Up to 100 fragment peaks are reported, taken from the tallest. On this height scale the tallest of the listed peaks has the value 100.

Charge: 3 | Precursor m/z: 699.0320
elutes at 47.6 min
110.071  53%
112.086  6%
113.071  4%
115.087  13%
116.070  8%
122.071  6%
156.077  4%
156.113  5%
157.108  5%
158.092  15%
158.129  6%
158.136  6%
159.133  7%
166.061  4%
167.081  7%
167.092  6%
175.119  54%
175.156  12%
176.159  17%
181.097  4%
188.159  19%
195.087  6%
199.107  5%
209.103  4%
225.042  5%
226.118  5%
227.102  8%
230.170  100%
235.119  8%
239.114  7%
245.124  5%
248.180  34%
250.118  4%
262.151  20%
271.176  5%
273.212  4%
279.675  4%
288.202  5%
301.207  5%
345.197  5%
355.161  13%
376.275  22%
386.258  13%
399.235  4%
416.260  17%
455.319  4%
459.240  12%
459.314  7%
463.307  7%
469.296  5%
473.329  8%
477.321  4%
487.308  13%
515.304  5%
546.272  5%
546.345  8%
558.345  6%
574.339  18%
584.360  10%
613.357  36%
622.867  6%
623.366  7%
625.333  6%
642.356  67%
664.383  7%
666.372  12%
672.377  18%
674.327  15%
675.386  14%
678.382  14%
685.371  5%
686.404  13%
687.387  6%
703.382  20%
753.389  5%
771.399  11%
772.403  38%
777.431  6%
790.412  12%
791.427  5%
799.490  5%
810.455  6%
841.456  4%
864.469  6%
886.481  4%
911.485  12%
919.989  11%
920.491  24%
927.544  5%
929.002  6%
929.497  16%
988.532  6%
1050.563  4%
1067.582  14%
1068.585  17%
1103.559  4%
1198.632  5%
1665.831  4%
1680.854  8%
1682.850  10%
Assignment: [+42.0106]-SK[+229.1629]SES[+79.9663]PK[+229.1629]EPEQLR
Assignment confidence: 99%
Mods: acetylation on the N-terminus, a TMT 6/10/11-plex tag on K2, phosphorylation on S5 and a TMT 6/10/11-plex tag on K7
Elemental formula: C81[13C]8H150N21[15N]2O32P
Precursor error: -1.1 ppm
Cleavages seen: 9 of 12
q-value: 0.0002
Neutral mass: 2094.074 Da
Explained peaks: {"immonium R-NH3": 112.086, "y1-H2O+": 157.108, "y1-NH3+": 158.092, "y1+": 175.119, "intact tag": 230.170, "y2-NH3+": 271.176, "y2+": 288.202, "internal PEQ": 355.161, "y3-NH3+": 399.235, "y3+": 416.260, "a2+": 459.314, "b2-H2O+": 469.296, "b2+": 487.308, "a3+": 546.345, "b3+": 574.339, "internal PK[+229.1629]E": 584.360, "y8++": 613.357, "y5-NH3+": 625.333, "y5+": 642.356, "parent-H3PO4+++": 666.372, "a4+": 675.386, "b8-H3PO4++": 678.382, "b4-H2O+": 685.371, "b4+": 703.382, "y6-H2O+": 753.389, "y6+": 771.399, "b5-H3PO4+": 772.403, "b10-H3PO4++": 791.427, "internal PK[+229.1629]EPE": 810.455}

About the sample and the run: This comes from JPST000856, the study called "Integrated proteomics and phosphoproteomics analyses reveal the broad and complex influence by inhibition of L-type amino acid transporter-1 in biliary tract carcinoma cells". The sample analysed here came from Homo sapiens. Recorded for this sample: strain: KKU-100; material: biliary tract cancer cells; extract: IMAC phosphopeptide enrichment. Protein cleavage by trypsin. The peptides were measured on Q Exactive.